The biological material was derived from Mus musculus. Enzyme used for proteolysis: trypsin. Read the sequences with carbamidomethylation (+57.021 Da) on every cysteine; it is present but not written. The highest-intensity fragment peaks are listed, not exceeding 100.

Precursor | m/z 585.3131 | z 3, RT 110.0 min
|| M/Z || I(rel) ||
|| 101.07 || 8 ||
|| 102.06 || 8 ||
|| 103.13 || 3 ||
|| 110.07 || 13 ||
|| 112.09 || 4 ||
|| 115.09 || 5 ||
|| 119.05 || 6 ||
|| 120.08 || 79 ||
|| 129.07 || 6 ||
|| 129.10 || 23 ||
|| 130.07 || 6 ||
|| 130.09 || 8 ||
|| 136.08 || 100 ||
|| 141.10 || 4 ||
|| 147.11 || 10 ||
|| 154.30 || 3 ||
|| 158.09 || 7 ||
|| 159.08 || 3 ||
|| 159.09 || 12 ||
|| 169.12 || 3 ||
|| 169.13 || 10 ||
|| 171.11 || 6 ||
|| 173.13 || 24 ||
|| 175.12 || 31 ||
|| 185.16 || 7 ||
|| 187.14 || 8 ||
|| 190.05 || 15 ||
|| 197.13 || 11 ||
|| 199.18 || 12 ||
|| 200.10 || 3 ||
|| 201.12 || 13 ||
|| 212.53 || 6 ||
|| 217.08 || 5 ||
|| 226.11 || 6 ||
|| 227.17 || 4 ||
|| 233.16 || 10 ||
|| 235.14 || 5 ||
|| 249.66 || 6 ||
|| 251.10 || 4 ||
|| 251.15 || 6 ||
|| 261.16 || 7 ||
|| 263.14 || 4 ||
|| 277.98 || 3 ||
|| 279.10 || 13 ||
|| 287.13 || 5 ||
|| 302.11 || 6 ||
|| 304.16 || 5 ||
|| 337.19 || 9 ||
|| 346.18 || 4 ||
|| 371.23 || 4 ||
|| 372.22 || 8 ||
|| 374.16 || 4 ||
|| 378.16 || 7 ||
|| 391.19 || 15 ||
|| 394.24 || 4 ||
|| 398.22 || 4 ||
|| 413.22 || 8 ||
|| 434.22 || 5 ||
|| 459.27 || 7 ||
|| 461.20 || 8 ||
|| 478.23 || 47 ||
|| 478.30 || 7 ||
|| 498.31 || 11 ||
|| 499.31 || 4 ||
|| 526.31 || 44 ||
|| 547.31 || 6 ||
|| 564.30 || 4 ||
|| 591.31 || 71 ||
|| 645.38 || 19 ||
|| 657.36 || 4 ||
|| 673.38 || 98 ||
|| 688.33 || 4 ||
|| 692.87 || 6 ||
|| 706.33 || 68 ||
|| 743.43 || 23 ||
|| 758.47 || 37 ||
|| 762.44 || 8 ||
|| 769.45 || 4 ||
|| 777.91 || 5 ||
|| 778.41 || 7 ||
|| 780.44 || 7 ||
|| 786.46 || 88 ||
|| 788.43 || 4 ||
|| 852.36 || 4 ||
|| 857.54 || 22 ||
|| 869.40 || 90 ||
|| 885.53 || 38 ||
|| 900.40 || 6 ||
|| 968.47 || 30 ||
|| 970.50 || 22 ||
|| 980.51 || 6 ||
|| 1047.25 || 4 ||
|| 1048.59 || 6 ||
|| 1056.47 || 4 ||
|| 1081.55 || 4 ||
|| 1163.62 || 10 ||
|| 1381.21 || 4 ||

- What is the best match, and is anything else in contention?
  RAQGIFLVYDISSER [0.99]

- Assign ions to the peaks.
  175.12: y1; 304.16: y2; 391.19: y3; 478.23: y4; 591.31: y5; 706.33: y6; 869.40: y7; 968.47: y8; 1081.55: y9; 413.22: b4; 526.31: b5; 673.38: b6; 337.19: b6 2+; 786.46: b7; 885.53: b8; 1048.59: b9; 1163.62: b10; 158.09: y1-NH3; 287.13: y2-NH3; 374.16: y3-NH3; 461.20: y4-NH3; 688.33: y6-H2O; 498.31: a5; 645.38: a6; 758.47: a7; 857.54: a8; 171.11: internal-GI; 173.13: internal-IS-CO; 200.10: internal-AQ; 201.12: internal-IS; 217.08: internal-SE; 233.16: internal-IF-CO; 235.14: internal-VY-CO; 251.10: internal-YD-CO; 261.16: internal-IF; 263.14: internal-VY; 279.10: internal-YD; 378.16: internal-VYD; 101.07: imm(Q); 102.06: imm(E); 112.09: imm(R-NH3); 120.08: imm(F); 136.08: imm(Y)